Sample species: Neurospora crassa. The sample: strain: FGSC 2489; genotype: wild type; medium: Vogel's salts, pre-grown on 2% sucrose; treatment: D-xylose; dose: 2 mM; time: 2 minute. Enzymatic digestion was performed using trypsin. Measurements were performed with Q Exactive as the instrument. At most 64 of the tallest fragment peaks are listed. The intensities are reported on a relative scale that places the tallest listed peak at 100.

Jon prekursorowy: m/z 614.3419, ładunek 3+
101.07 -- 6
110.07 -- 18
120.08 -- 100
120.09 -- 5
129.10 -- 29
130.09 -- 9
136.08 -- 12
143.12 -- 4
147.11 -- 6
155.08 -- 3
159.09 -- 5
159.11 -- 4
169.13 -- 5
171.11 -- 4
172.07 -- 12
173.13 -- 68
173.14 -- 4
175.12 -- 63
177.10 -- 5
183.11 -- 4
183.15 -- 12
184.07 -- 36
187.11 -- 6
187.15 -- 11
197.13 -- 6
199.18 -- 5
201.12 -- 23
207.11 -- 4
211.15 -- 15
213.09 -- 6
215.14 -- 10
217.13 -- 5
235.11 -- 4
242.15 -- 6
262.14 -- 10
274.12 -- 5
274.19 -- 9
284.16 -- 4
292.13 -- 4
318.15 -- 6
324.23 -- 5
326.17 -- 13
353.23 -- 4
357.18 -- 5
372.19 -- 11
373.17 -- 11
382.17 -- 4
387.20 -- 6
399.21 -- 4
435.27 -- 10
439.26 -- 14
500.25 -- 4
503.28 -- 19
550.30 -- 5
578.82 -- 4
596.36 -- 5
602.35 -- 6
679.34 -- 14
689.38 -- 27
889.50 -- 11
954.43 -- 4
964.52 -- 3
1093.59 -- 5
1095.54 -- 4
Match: TVFSTLVGFSISVIQDK (99%)
PTMs: none
Calculated mass: 1839.9982 Da
Error: +3.1 ppm
Bonds covered: 8 of 16
From protein: Importin subunit beta-3 (NCU02357, Q7S4W9)
Fragment annotation: 101.07 (immonium Q) | 120.08 (immonium F) | 129.10 (y1-H2O) | 130.09 (y1-NH3) | 147.11 (y1) | 159.11 (int(SV-CO)) | 173.13 (a2) | 183.11 (b2-H2O) | 187.11 (int(SV)) | 187.15 (int(TL-CO)) | 197.13 (int(TL-H2O)) | 201.12 (b2) | 207.11 (int(FS-CO)) | 215.14 (int(TL)) | 235.11 (int(FS)) | 242.15 (int(IQ)) | 262.14 (y2) | 274.12 (int(GFS-H2O)) | 292.13 (int(GFS)) | 357.18 (int(IQD)) | 372.19 (y3-H2O) | 373.17 (y3-NH3) | 503.28 (y4) | 602.35 (y5) | 689.38 (y6) | 889.50 (y8) | 1093.59 (y10)